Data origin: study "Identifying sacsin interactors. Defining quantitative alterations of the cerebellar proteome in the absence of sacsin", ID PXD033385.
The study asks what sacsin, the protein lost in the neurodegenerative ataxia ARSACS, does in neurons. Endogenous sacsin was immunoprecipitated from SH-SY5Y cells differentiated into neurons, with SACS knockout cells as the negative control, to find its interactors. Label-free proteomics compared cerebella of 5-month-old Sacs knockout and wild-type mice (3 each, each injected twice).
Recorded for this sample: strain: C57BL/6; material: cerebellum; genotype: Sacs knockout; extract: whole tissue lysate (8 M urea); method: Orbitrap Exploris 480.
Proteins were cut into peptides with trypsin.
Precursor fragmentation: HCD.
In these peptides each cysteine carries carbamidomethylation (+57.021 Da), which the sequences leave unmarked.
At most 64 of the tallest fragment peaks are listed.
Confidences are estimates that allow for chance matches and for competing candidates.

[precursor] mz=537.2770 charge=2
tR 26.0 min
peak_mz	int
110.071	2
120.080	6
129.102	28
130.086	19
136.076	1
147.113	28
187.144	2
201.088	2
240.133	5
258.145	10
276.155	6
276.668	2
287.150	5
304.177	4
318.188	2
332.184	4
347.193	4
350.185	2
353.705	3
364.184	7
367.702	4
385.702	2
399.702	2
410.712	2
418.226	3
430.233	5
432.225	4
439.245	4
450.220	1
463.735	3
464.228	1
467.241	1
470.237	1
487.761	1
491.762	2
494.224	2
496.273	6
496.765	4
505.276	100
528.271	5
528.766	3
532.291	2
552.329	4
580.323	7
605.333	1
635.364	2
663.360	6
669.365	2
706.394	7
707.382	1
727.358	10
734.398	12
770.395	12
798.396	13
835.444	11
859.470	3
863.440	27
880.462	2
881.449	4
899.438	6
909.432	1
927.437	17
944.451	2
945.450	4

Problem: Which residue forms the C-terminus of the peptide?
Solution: Lysine, symbol K.

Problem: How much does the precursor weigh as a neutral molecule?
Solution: A neutral mass of 1072.539 Da follows from (m/z − 1.00728) × 2.

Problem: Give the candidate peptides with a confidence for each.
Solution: FRYLM[Oxidation]AEK
Assignment confidence: 99%
Alternatives: none found

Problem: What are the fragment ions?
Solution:
immonium F	120.08
y1-H2O	129.10
y1-NH3	130.09
immonium Y	136.08
y1	147.11
y2-H2O	258.15
y2	276.16
b2-NH3	287.15
b2	304.18
y3	347.19
b5(2+)	364.18
b6(2+)	399.70
a3	439.25
b7(2+)	464.23
b3	467.24
y4	494.22
p-CH4SO(2+)	505.28
p-H2O(2+)	528.27
p-NH3(2+)	528.77
a4	552.33
b4	580.32
b5-CH4SO	663.36
b5	727.36
b6-CH4SO	734.40
b6	798.40
b7-CH4SO	863.44
a7	899.44
b7-H2O	909.43
b7	927.44

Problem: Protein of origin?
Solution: L-lactate dehydrogenase B chain (LDHB, P07195, Homo sapiens), residues 171 to 178; number of other genes with the same peptide: 1.